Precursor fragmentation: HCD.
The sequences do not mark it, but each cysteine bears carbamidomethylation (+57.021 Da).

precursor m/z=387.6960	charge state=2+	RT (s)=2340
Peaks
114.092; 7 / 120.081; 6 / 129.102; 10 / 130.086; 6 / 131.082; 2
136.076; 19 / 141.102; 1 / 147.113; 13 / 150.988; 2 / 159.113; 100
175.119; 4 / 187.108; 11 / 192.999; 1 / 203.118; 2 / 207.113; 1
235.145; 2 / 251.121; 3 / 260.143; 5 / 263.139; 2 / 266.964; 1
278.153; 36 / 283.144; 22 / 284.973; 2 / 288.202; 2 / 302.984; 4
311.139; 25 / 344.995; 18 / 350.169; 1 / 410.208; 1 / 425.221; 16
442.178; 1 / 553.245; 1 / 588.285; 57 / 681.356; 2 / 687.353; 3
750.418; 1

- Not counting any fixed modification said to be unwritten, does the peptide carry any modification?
  Modifications to report: none.

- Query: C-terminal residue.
  The residue is lysine (K).

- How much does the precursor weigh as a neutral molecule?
  Neutral mass = 2 × (m/z − 1.00728) = 773.377 Da.

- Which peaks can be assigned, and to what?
  147.11 y1 | 278.15 y2 | 425.22 y3 | 588.29 y4 | 687.35 y5 | 187.11 b2 | 350.17 b3 | 129.10 y1-H2O | 130.09 y1-NH3 | 260.14 y2-H2O | 159.11 a2 | 235.15 int VY-CO | 263.14 int VY | 283.14 int YF-CO | 311.14 int YF | 410.21 int VYF | 442.18 int YFM | 120.08 immonium F | 136.08 immonium Y

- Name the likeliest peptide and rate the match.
  SVYFMK - 0.98

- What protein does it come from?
  Ubiquitin carboxyl-terminal hydrolase isozyme L3 (UCHL3, P15374), residues 83 to 88.